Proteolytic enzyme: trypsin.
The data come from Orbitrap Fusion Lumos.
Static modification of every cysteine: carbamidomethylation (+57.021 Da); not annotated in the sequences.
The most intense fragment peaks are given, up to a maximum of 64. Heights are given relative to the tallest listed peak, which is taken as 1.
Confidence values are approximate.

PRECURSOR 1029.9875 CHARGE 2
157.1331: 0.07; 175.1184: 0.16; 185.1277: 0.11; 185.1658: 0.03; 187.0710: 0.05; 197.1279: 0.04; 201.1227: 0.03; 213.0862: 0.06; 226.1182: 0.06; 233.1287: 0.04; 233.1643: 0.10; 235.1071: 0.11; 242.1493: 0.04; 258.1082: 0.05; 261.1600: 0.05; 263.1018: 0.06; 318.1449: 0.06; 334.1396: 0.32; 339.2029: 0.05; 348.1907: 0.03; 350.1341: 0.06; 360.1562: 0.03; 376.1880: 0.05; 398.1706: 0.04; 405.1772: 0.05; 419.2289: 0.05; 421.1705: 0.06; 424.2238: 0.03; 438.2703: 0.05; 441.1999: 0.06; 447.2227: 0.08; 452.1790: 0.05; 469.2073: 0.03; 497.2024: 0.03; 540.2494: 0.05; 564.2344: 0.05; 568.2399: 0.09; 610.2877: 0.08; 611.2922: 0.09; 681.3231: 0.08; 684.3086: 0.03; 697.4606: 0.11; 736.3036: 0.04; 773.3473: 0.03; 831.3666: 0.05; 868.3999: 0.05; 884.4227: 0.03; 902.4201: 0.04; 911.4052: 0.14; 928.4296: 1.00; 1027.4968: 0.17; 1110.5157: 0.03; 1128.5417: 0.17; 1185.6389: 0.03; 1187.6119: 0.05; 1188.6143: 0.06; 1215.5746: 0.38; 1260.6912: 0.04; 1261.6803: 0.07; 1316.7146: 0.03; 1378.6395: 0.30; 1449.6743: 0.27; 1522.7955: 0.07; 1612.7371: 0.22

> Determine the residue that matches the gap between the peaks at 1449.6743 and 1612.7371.
Subtraction gives 163.0628, which matches the residue mass of tyrosine (Y) (163.0633).

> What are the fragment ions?
y(1) +R	175.1184
y(4) +YSW	611.2922
y(7) +PGY	928.4296
y(8) +V	1027.4968
y(9) +T	1128.5417
y(10) +S	1215.5746
y(11) +Y	1378.6395
y(12) +A	1449.6743
y(13) +Y	1612.7371
b(2) +AD	187.0710
b(3) +F	334.1396
b(4) +L	447.2227
b(5) +Y	610.2877
b(6) +A	681.3231
y(7)-17	911.4052
a(4)	419.2289
internal VP	197.1279
internal TV	201.1227
internal FL-28	233.1643
internal YA	235.1071
internal FL	261.1600
internal DF	263.1018
internal PGY	318.1449
internal LYA	348.1907
internal DFL	376.1880
internal YAY	398.1706
internal FLY	424.2238
internal PGYYS	568.2399

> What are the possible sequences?
ADFLYAYSTVPGYYSWR - 99%

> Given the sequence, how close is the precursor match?
m/z calculated: 1029.9834. Resulting error: +3.9 ppm.

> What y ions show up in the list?
y1, y4, y7, y8, y9, y10, y11, y12 and y13.

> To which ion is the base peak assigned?
The ion y(7) gives the peak at m/z 928.4296; it corresponds to the last 7 residues (PGYYSWR), charge 1+.

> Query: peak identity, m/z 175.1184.
m/z 175.1184 is assigned as y(1), that is, the last residue (R), charge 1+.